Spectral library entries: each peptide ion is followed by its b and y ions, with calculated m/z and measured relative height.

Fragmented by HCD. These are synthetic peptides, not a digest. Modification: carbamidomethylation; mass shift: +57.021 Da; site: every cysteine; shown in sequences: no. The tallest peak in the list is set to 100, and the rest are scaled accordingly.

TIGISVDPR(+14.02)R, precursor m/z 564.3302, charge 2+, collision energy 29
175.12  12.0 <y1>
215.14  14.0 <b2>
272.16  21.0 <b3>
372.21  3.0 <y6²⁺>
385.24  10.0 <b4>
428.75  2.0 <y7²⁺>
442.29  100.0 <y3>
457.26  22.0 <y8²⁺>
513.81  3.0 <y9²⁺>
557.32  2.0 <y4>
686.37  36.0 <b7>
743.42  14.0 <y6>
913.52  20.0 <y8>
953.54  3.0 <b9>

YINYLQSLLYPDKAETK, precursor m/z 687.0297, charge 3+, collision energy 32
147.11  12.0 <y1>
248.16  28.0 <y2>
277.15  45.0 <b2>
377.20  5.0 <y3>
391.20  64.0 <b3>
394.71  12.0 <y7²⁺>
448.24  10.0 <y4>
476.24  8.0 <y8²⁺>
532.78  2.0 <y9²⁺>
554.26  7.0 <b4>
576.34  20.0 <y5>
589.33  2.0 <y10²⁺>
632.84  8.0 <y11²⁺>
667.34  3.0 <b5>
691.36  8.0 <y6>
696.87  12.0 <y12²⁺>
753.41  22.0 <y13²⁺>
788.41  100.0 <y7>
795.40  3.0 <b6>
834.95  12.0 <y14²⁺>
882.44  4.0 <b7>
891.97  37.0 <y15²⁺>
948.51  5.0 <y16²⁺>
951.48  57.0 <y8>
995.52  3.0 <b8>
1064.56  37.0 <y9>
1108.60  1.0 <b9>
1177.65  13.0 <y10>
1264.68  31.0 <y11>
1392.74  12.0 <y12>
1505.82  6.0 <y13>

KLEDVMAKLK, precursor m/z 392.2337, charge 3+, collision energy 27
147.11  26.0 <y1>
194.65  1.0 <y3²⁺>
230.17  7.0 <y4²⁺>
242.19  11.0 <b2>
243.63  2.0 <b4²⁺>
260.20  30.0 <y2>
295.69  16.0 <y5²⁺>
345.22  12.0 <y6²⁺>
371.23  9.0 <b3>
388.29  16.0 <y3>
458.25  14.0 <b8²⁺>
459.33  100.0 <y4>
486.26  65.0 <b4>
523.80  21.0 <y9²⁺>
585.32  55.0 <b5>
590.37  60.0 <y5>
689.44  6.0 <y6>
716.36  6.0 <b6>
787.40  4.0 <b7>
804.46  14.0 <y7>
933.51  7.0 <y8>

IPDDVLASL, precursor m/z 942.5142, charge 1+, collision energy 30
132.10  1.0 <y1>
211.14  6.0 <b2>
219.13  4.0 <y2>
326.17  6.0 <b3>
403.26  2.0 <y4>
441.20  40.0 <b4>
540.27  100.0 <b5>
653.35  24.0 <b6>
724.39  14.0 <b7>
811.42  8.0 <b8>
829.43  9.0 <y8>

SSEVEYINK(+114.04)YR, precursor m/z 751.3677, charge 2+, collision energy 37
175.07  12.0 <b2>
175.12  23.0 <y1>
304.11  35.0 <b3>
338.18  14.0 <y2>
403.18  7.0 <b4>
532.22  3.0 <b5>
580.32  15.0 <y3>
694.36  56.0 <y4>
807.45  53.0 <y5>
970.51  84.0 <y6>
1099.55  100.0 <y7>
1198.62  29.0 <y8>
1327.66  5.0 <y9>

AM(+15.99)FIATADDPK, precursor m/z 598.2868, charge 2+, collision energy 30
147.11  12.0 <y1>
219.08  89.0 <b2>
244.17  100.0 <y2>
359.19  7.0 <y3>
366.15  51.0 <b3>
479.23  10.0 <b4>
545.26  9.0 <y5>
550.27  5.0 <b5>
562.77  3.0 <y10²⁺>
646.30  34.0 <y6>
651.32  1.0 <b6>
717.34  66.0 <y7>
830.43  29.0 <y8>
977.49  60.0 <y9>

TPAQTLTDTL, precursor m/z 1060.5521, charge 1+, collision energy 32
199.11  24.0 <b2>
233.15  7.0 <y2>
270.14  26.0 <b3>
348.18  2.0 <y3>
398.20  100.0 <b4>
449.22  5.0 <y4>
499.25  59.0 <b5>
562.31  3.0 <y5>
612.34  36.0 <b6>
663.36  3.0 <y6>
713.38  11.0 <b7>
791.41  3.0 <y7>
828.41  30.0 <b8>
929.46  8.0 <b9>
959.50  5.0 <y9>

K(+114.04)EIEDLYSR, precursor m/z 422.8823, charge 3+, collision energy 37
175.12  36.0 <y1>
213.11  1.0 <y3²⁺>
262.15  50.0 <y2>
327.17  1.0 <y5²⁺>
372.19  25.0 <b2>
425.21  100.0 <y3>
485.27  26.0 <b3>
538.30  33.0 <y4>
614.31  3.0 <b4>
653.33  30.0 <y5>
729.34  9.0 <b5>
782.37  13.0 <y6>

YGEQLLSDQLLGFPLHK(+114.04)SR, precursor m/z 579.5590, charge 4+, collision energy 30
175.12  2.0 <y1>
221.09  4.0 <b2>
262.15  4.0 <y2>
321.18  10.0 <y4²⁺>
350.13  5.0 <b3>
390.22  5.0 <y9³⁺>
426.25  79.0 <y6²⁺>
478.19  13.0 <b4>
499.78  16.0 <y7²⁺>
504.29  12.0 <y3>
528.29  87.0 <y8²⁺>
584.83  100.0 <y9²⁺>
591.28  30.0 <b5>
641.37  46.0 <y10²⁺>
704.36  18.0 <b6>
754.43  9.0 <y5>
762.92  8.0 <y12²⁺>
791.39  3.0 <b7>
806.43  15.0 <y13²⁺>
851.48  45.0 <y6>
862.98  2.0 <y14²⁺>
906.42  5.0 <b8>
998.55  2.0 <y7>
1034.48  19.0 <b9>
1055.57  12.0 <y8>
1147.56  6.0 <b10>
1168.66  2.0 <y9>

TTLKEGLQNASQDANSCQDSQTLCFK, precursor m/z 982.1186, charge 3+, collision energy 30
147.11  16.0 <y1>
203.10  22.0 <b2>
294.18  44.0 <y2>
316.19  3.0 <b3>
444.28  3.0 <b4>
454.21  100.0 <y3>
493.27  8.0 <b9²⁺>
528.79  15.0 <b10²⁺>
567.30  43.0 <y4>
573.32  17.0 <b5>
630.35  8.0 <b6>
636.33  2.0 <b12²⁺>
643.78  6.0 <y10²⁺>
668.34  45.0 <y5>
693.85  3.0 <b13²⁺>
729.37  3.0 <b14²⁺>
743.43  20.0 <b7>
796.40  16.0 <y6>
829.90  3.0 <b16²⁺>
871.49  24.0 <b8>
883.43  47.0 <y7>
973.95  7.0 <b18²⁺>
985.53  12.0 <b9>
998.46  51.0 <y8>
1056.57  18.0 <b10>
1126.52  32.0 <y9>
1143.60  11.0 <b11>
1271.66  6.0 <b12>
1286.55  23.0 <y10>
1373.58  22.0 <y11>
1386.69  3.0 <b13>
1457.72  5.0 <b14>
1487.63  17.0 <y12>
1558.66  6.0 <y13>
1571.77  3.0 <b15>

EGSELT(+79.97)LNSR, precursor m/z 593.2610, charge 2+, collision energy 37
175.12  35.0 <y1>
187.07  19.0 <b2>
262.15  30.0 <y2>
274.10  10.0 <b3>
376.19  100.0 <y3>
403.15  4.0 <b4>
489.28  74.0 <y4>
999.45  4.0 <y8>